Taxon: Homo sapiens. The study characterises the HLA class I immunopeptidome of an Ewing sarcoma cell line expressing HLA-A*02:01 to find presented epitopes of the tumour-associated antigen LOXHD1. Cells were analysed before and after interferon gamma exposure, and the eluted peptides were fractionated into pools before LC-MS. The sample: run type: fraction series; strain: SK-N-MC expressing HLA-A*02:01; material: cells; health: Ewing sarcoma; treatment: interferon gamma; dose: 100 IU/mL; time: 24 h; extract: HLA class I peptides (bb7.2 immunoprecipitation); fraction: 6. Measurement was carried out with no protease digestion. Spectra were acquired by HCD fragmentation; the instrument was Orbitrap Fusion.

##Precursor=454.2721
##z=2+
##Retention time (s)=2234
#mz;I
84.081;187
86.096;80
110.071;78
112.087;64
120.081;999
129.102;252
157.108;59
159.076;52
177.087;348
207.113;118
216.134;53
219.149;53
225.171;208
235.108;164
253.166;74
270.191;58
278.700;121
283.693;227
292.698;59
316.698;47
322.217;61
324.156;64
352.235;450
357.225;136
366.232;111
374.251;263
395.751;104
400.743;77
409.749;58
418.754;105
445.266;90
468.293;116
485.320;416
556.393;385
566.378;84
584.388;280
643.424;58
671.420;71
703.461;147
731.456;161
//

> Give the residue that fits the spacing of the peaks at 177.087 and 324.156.
Gap of 147.069 observed, consistent with residue mass 147.068 for phenylalanine (F).

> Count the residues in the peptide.
Residue count: 8.

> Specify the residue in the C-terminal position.
A = alanine.

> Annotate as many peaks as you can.
immonium K-NH3 84.081, immonium L/I 86.096, immonium R-NH3 112.087, immonium F 120.081, y_2-H2O 159.076, y_2 177.087, internal FS-CO 207.113, internal SK 216.134, internal FS 235.108, b_2-NH3 253.166, b_2 270.191, b_5-H2O^2 283.693, b_5^2 292.698, y_3 324.156, b_3 357.225, b_6^2 366.232, b_7-H2O^2 400.743, b_7^2 409.749, prec-H2O^2 445.266, b_4-NH3 468.293, b_4 485.320, a_5 556.393, b_5-H2O 566.378, b_5 584.388, a_6 703.461, b_6 731.456

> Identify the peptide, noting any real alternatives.
RLSKVFSA
Probability: 99%

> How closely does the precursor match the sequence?
Theoretical m/z = 454.2716, thus error = +1.0 ppm.